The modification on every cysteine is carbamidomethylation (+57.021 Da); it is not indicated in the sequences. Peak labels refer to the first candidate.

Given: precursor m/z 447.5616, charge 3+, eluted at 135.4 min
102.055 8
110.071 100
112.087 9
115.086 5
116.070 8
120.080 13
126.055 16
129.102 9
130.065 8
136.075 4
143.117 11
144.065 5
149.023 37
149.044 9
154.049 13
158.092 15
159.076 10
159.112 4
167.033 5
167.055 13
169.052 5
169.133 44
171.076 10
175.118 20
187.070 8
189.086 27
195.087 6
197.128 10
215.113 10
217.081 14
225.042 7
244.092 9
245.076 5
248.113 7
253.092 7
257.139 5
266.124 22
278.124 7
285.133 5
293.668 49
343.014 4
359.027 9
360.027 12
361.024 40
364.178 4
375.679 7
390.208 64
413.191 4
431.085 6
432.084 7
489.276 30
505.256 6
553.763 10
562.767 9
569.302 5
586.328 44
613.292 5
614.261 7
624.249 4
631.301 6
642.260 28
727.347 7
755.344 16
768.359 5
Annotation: {"110.071": "imm H", "112.087": "imm R-NH3", "120.080": "imm F", "158.092": "y(1)-NH3", "159.076": "internal GT", "169.133": "internal PV-CO", "175.118": "y(1)", "195.087": "internal GH", "197.128": "internal PV", "215.113": "y(2)-NH3", "248.113": "b(3)-H2O", "257.139": "internal HF-CO", "266.124": "b(3)", "285.133": "internal HF", "293.668": "y(6)++", "390.208": "y(4)", "413.191": "b(4)", "489.276": "y(5)", "569.302": "y(6)-NH3", "586.328": "y(6)", "614.261": "a(7)", "624.249": "b(7)-H2O", "642.260": "b(7)", "727.347": "a(8)", "755.344": "b(8)"}
Best candidate: AGHFDGGIPVGTGR [99%]
Formula: C58H89N19O18; Bonds covered: 7 of 13; Stretches of unproven order: A1-H3, D5-G7, G11-G13

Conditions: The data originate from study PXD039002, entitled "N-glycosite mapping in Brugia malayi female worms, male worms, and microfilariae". In terms of species, the sample is from Brugia malayi. Sample conditions: material: whole worms; time: adult male; treatment: PNGase F deglycosylation in 18O water; extract: total tryptic peptides (no enrichment). Protein digestion was performed with trypsin. Spectrometer: Q Exactive.